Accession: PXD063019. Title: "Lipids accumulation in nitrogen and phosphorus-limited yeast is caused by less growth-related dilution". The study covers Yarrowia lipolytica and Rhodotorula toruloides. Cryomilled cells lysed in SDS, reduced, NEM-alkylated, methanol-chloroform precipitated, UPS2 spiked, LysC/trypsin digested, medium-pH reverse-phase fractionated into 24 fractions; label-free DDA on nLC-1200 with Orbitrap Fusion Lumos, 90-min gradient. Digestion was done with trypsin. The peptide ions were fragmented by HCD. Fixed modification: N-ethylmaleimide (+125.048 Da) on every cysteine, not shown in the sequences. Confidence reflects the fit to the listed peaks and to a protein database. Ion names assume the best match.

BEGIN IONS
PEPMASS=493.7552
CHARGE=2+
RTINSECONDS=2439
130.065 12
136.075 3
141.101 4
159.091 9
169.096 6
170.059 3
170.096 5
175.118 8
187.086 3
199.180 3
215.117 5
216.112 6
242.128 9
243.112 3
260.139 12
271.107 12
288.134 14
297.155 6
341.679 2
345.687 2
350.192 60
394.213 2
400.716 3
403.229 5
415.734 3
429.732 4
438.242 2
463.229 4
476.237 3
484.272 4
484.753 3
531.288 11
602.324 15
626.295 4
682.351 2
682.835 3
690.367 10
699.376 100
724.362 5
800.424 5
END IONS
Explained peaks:
  175.118 y1 +R
  403.229 y3 +ID
  531.288 y4 +Q
  602.324 y5 +A
  699.376 y6 +P
  350.192 y6^2
  800.424 y7 +T
  400.716 y7^2
  288.134 b2 +WT
  682.351 y6-NH3
  341.679 y6-NH3^2
  260.139 a2
  484.753 prec-H2O^2
  141.101 int PA-CO
  169.096 int PA
  297.155 int PAQ
  159.091 immonium W
Likeliest peptide: WTPAQIDR (almost certain)
Monoisotopic mass: 985.4981 Da; Matched intensity: 70%; Bond coverage: 6 of 7; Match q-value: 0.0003; Precursor neutral mass: 985.496 Da; Order not shown by the fragments: I6-D7